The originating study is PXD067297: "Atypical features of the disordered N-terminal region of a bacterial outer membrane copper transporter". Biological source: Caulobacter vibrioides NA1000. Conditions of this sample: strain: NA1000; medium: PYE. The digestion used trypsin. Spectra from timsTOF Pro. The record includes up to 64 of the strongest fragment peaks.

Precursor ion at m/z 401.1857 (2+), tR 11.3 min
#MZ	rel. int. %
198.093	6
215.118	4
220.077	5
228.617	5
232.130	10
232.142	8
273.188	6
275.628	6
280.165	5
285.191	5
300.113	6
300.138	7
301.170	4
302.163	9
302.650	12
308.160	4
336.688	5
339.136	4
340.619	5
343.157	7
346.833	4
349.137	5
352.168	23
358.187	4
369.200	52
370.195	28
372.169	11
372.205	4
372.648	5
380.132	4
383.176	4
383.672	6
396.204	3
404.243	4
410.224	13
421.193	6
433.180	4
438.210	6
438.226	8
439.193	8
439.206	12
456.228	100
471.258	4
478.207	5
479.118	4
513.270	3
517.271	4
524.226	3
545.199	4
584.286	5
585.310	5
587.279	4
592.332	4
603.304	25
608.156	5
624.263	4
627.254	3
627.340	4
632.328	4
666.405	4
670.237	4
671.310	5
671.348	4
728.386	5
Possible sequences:
* (pyro)-QSFSHGR 99%
Calculated mass: 800.3566 Da | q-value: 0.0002 | From protein: Translation initiation factor IF-2 (infB, Q9AC25) | Protein positions: 32-38 | Stretches of unproven order: Q1-S2
Fragment assignments: [(228.617, "y4(2+)"), (232.142, "y2"), (352.168, "y3-NH3"), (369.200, "y3"), (372.169, "int FSH"), (433.180, "b4"), (438.226, "y4-H2O"), (439.206, "y4-NH3"), (456.228, "y4"), (603.304, "y5"), (627.254, "b6")]